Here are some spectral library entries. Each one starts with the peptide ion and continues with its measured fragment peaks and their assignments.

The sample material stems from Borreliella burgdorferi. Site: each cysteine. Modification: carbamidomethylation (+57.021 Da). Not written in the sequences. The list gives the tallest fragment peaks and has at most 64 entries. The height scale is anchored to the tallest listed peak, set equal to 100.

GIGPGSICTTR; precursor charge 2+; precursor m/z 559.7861
pico m/z 84.08, int. 22
pico m/z 85.07, int. 3
pico m/z 86.10, int. 47 = immonium L/I
pico m/z 87.06, int. 3
pico m/z 88.04, int. 5
pico m/z 122.05, int. 3
pico m/z 127.09, int. 72 = GP-CO internal
pico m/z 129.10, int. 15
pico m/z 130.09, int. 4
pico m/z 141.63, int. 3
pico m/z 143.08, int. 4
pico m/z 143.12, int. 97 = a2
pico m/z 147.11, int. 13
pico m/z 155.07, int. 3
pico m/z 155.08, int. 58 = GP internal
pico m/z 171.08, int. 4
pico m/z 171.11, int. 30 = b2
pico m/z 173.13, int. 5
pico m/z 175.12, int. 20 = y1
pico m/z 188.10, int. 3
pico m/z 212.10, int. 16 = GPG internal
pico m/z 216.10, int. 5
pico m/z 218.59, int. 5
pico m/z 218.61, int. 10
pico m/z 224.10, int. 4 = PGS-H2O internal
pico m/z 228.13, int. 15 = b3
pico m/z 229.10, int. 10
pico m/z 234.14, int. 5
pico m/z 242.11, int. 11 = PGS internal
pico m/z 276.17, int. 6 = y2
pico m/z 281.12, int. 5
pico m/z 286.10, int. 3
pico m/z 287.73, int. 3
pico m/z 299.14, int. 5 = GPGS internal
pico m/z 327.20, int. 3
pico m/z 352.60, int. 3
pico m/z 377.21, int. 12 = y3
pico m/z 384.23, int. 3
pico m/z 415.50, int. 3
pico m/z 437.22, int. 12 = y8-H2O^2
pico m/z 437.71, int. 3 = y8-H2O^2 M+1
pico m/z 446.22, int. 62 = y8^2
pico m/z 448.21, int. 3
pico m/z 457.21, int. 22
pico m/z 465.73, int. 10 = y9-H2O^2
pico m/z 474.73, int. 14 = y9^2
pico m/z 537.25, int. 67 = y4
pico m/z 550.78, int. 17 = prec-H2O^2
pico m/z 650.33, int. 54 = y5
pico m/z 737.36, int. 35 = y6
pico m/z 794.38, int. 100 = y7
pico m/z 796.39, int. 5
pico m/z 891.44, int. 30 = y8
pico m/z 928.54, int. 3
pico m/z 948.45, int. 43 = y9
Reliability: secure

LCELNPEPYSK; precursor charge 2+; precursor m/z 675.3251
pico m/z 102.06, int. 6 = immonium E
pico m/z 110.07, int. 4
pico m/z 120.08, int. 10
pico m/z 129.10, int. 34 = y1-H2O
pico m/z 130.09, int. 9 = y1-NH3
pico m/z 131.12, int. 26
pico m/z 133.04, int. 10 = immonium C(cam)
pico m/z 136.08, int. 4 = immonium Y
pico m/z 147.11, int. 17 = y1
pico m/z 157.13, int. 6
pico m/z 173.09, int. 4
pico m/z 175.12, int. 7
pico m/z 178.21, int. 31
pico m/z 183.11, int. 12
pico m/z 187.14, int. 7
pico m/z 199.07, int. 4
pico m/z 199.11, int. 5 = PE-CO internal
pico m/z 200.14, int. 4 = LN-CO internal
pico m/z 212.10, int. 7 = NP internal
pico m/z 215.14, int. 4
pico m/z 216.13, int. 6 = y2-H2O
pico m/z 227.10, int. 9 = PE internal
pico m/z 228.13, int. 4 = LN internal
pico m/z 233.13, int. 7 = PY-CO internal
pico m/z 234.14, int. 23 = y2
pico m/z 237.91, int. 4
pico m/z 246.13, int. 12 = a2
pico m/z 257.10, int. 12
pico m/z 258.15, int. 4
pico m/z 261.12, int. 6 = PY internal
pico m/z 262.09, int. 10 = CE-CO internal
pico m/z 272.17, int. 6
pico m/z 274.12, int. 37 = b2
pico m/z 290.08, int. 25 = CE internal
pico m/z 294.15, int. 4
pico m/z 295.14, int. 4
pico m/z 312.16, int. 13 = y5^2
pico m/z 339.17, int. 6 = ELN-H2O internal
pico m/z 341.15, int. 6 = NPE internal
pico m/z 348.16, int. 8 = PYS internal
pico m/z 357.18, int. 5 = ELN internal
pico m/z 365.13, int. 4
pico m/z 397.21, int. 6 = y3
pico m/z 403.17, int. 34 = b3
pico m/z 458.24, int. 5
pico m/z 471.21, int. 4
pico m/z 476.25, int. 9 = y4-H2O
pico m/z 494.26, int. 100 = y4
pico m/z 517.21, int. 4 = CELN internal
pico m/z 605.30, int. 8 = y5-H2O
pico m/z 615.29, int. 4
pico m/z 623.31, int. 4 = y5
pico m/z 632.38, int. 18
pico m/z 677.54, int. 4
pico m/z 702.35, int. 4 = y6-H2O
pico m/z 720.36, int. 55 = y6
pico m/z 799.36, int. 4
pico m/z 834.40, int. 24 = y7
pico m/z 947.48, int. 10 = y8
pico m/z 1018.84, int. 4
pico m/z 1058.52, int. 4 = y9-H2O
pico m/z 1076.53, int. 17 = y9
pico m/z 1175.02, int. 4
pico m/z 1236.57, int. 6
Reliability: secure

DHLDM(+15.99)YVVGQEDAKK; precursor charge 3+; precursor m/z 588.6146
pico m/z 102.06, int. 5 = immonium E
pico m/z 110.07, int. 11 = immonium H
pico m/z 120.08, int. 8
pico m/z 129.10, int. 100 = y1-H2O
pico m/z 130.09, int. 19 = y1-NH3
pico m/z 136.08, int. 29 = immonium Y
pico m/z 145.10, int. 7
pico m/z 147.11, int. 27 = y1
pico m/z 173.09, int. 7
pico m/z 175.12, int. 6
pico m/z 186.12, int. 6
pico m/z 187.14, int. 9
pico m/z 200.14, int. 6 = AK internal
pico m/z 201.09, int. 5
pico m/z 201.12, int. 6
pico m/z 217.08, int. 10
pico m/z 231.12, int. 10
pico m/z 240.13, int. 11
pico m/z 253.09, int. 8 = b2
pico m/z 260.20, int. 10
pico m/z 275.21, int. 8 = y2
pico m/z 314.62, int. 5 = b5^2
pico m/z 315.20, int. 6
pico m/z 346.25, int. 6 = y3
pico m/z 359.18, int. 9
pico m/z 382.16, int. 6
pico m/z 386.75, int. 8
pico m/z 459.19, int. 10
pico m/z 481.21, int. 9 = b4
pico m/z 498.73, int. 8
pico m/z 499.23, int. 32
pico m/z 535.75, int. 8
pico m/z 547.28, int. 7
pico m/z 571.29, int. 24
pico m/z 573.36, int. 10
pico m/z 590.32, int. 6 = y5
pico m/z 593.27, int. 10
pico m/z 628.24, int. 40 = b5
pico m/z 631.33, int. 5
pico m/z 632.33, int. 6
pico m/z 676.33, int. 11
pico m/z 701.46, int. 6
pico m/z 702.29, int. 7
pico m/z 706.35, int. 6
pico m/z 718.37, int. 7 = y6
pico m/z 727.31, int. 5 = b6-CH4SO
pico m/z 743.44, int. 5
pico m/z 759.38, int. 5
pico m/z 763.31, int. 9 = a6
pico m/z 763.38, int. 5
pico m/z 768.38, int. 9
pico m/z 775.40, int. 46 = y7
pico m/z 789.41, int. 11
pico m/z 789.88, int. 6
pico m/z 791.30, int. 49 = b6
pico m/z 818.42, int. 5
pico m/z 826.38, int. 5 = b7-CH4SO
pico m/z 874.46, int. 46 = y8
pico m/z 890.37, int. 19 = b7
pico m/z 973.53, int. 6 = y9
pico m/z 996.44, int. 6
pico m/z 997.45, int. 25
pico m/z 1003.50, int. 7
pico m/z 1091.57, int. 5
Reliability: secure